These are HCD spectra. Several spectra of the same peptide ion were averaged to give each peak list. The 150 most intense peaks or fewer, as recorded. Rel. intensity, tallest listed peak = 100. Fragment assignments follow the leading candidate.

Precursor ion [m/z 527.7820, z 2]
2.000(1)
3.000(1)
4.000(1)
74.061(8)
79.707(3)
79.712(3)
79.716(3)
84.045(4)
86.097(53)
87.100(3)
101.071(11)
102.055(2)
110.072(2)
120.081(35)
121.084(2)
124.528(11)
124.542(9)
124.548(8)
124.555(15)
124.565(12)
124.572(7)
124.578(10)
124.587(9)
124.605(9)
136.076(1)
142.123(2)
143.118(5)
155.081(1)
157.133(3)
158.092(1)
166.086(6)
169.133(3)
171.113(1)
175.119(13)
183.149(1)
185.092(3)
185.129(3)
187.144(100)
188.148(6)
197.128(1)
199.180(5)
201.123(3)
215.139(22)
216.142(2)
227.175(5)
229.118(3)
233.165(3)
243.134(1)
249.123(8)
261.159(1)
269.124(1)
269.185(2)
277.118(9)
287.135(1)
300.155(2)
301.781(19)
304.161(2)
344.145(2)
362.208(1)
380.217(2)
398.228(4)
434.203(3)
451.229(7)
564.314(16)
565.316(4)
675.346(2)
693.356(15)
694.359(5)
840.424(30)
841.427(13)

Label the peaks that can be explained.
a1 74.06, imm(E-H2O) 84.05, imm(L/I) 86.10, imm(L/I) isotope 87.10, imm(E) 102.06, imm(F) 120.08, imm(F) isotope 121.08, y1-NH3 158.09, y1 175.12, a2 187.14, a2 isotope 188.15, b2-H2O 197.13, b2 215.14, b2 isotope 216.14, int(LF-CO) 233.17, int(EL) 243.13, int(FE-CO) 249.12, int(LF) 261.16, int(FE) 277.12, y2-NH3 287.14, y2 304.16, b3 362.21, y3-NH3 434.20, y3 451.23, y4 564.31, y4 isotope 565.32, y5-H2O 675.35, y5 693.36, y5 isotope 694.36, y6 840.42, y6 isotope 841.43

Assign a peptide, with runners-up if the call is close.
TLFELFER [confident, 99%]

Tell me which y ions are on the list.
y1, y2, y3, y4, y5 and y6.

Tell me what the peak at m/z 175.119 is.
The signal at m/z 175.119 corresponds to y1, namely the last residue (R), charge 1+.

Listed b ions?
b2 and b3.

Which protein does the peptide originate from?
ATP-dependent protease subunit HslV (hslV, P0A7B8), residues 56 to 63.